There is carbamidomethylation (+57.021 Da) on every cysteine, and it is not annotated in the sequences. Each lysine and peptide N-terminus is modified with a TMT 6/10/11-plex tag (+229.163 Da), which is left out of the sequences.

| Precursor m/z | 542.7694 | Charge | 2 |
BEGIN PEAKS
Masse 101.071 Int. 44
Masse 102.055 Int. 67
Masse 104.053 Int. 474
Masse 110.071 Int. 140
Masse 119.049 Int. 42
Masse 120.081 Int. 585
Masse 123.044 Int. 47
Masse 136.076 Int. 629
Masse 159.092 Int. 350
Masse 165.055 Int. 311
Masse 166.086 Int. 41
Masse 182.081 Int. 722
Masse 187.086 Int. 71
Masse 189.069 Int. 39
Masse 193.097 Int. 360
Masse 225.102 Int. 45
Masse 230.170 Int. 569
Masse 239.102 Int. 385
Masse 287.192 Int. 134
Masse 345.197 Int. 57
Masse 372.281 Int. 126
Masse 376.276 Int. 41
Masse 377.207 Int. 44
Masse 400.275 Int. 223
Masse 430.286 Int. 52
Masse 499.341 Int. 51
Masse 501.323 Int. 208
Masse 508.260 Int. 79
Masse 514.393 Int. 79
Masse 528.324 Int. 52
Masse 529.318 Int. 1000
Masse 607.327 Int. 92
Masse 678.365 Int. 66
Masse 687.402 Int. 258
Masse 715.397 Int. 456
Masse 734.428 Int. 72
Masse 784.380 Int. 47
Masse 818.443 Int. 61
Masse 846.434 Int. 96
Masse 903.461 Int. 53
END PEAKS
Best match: GLEWMGY - secure
Elemental formula: C48[13C]4H74N9[15N]O13S
Theoretical neutral mass: 1083.5262 Da
Intensity explained: 71%
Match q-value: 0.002
Annotation: 182.081 -> y1 +Y | 239.102 -> y2 +G | 287.192 -> b1 +G | 400.275 -> b2 +L | 529.318 -> b3 +E | 715.397 -> b4 +W | 846.434 -> b5 +M | 903.461 -> b6 +G | 372.281 -> a2 | 501.323 -> a3 | 687.402 -> a4 | 818.443 -> a5 | 189.069 -> internal MG | 102.055 -> immonium E | 104.053 -> immonium M | 136.076 -> immonium Y | 159.092 -> immonium W | 230.170 -> cleaved tag

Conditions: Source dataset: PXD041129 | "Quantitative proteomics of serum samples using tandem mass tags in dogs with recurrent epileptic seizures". Sample from Canis lupus. The sample: material: serum. Digestion enzyme: trypsin. For these measurements the instrument was Q Exactive.